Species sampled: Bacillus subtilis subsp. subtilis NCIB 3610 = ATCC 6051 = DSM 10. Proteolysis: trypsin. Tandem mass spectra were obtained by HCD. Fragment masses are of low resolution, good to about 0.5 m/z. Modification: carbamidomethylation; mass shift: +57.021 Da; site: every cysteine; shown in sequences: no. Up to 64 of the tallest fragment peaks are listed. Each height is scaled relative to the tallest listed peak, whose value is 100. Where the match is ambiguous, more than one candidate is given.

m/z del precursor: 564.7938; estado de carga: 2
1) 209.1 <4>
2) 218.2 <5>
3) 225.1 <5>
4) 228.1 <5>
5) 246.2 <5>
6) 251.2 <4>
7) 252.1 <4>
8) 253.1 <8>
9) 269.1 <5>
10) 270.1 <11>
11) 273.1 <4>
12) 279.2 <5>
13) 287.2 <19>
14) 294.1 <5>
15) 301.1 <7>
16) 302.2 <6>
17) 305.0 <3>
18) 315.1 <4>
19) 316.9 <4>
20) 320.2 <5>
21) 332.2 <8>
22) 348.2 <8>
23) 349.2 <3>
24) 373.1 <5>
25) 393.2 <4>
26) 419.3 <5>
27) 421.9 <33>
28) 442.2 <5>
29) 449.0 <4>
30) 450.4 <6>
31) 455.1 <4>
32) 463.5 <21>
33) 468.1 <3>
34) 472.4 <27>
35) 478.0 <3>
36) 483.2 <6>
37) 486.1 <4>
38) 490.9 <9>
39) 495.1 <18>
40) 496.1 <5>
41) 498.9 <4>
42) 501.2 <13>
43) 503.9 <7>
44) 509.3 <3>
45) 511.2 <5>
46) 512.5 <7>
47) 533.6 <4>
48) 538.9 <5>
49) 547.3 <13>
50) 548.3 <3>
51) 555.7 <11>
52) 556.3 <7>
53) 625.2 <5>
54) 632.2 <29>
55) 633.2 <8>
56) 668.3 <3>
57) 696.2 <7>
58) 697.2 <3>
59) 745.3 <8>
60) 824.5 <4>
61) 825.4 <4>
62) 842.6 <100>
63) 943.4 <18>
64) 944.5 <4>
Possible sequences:
  NATPIHYNAK: 80%
  NATPLHYNAK: 15%
I/L variants: identical fragment masses.
Matched peaks, taking the likeliest candidate: y2 at 218.2 | y3 at 332.2 | y4 at 495.1 | y5 at 632.2 | y6 at 745.3 | y7 at 842.6 | y7^2 at 421.9 | y8 at 943.4 | y8^2 at 472.4 | b3 at 287.2 | y3-NH3 at 315.1 | y7-NH3 at 825.4 | b3-H2O at 269.1 | b3-NH3 at 270.1 | precursor-H2O^2 at 555.7 | y4+i at 496.1 | y5+i at 633.2 | y8+i at 944.5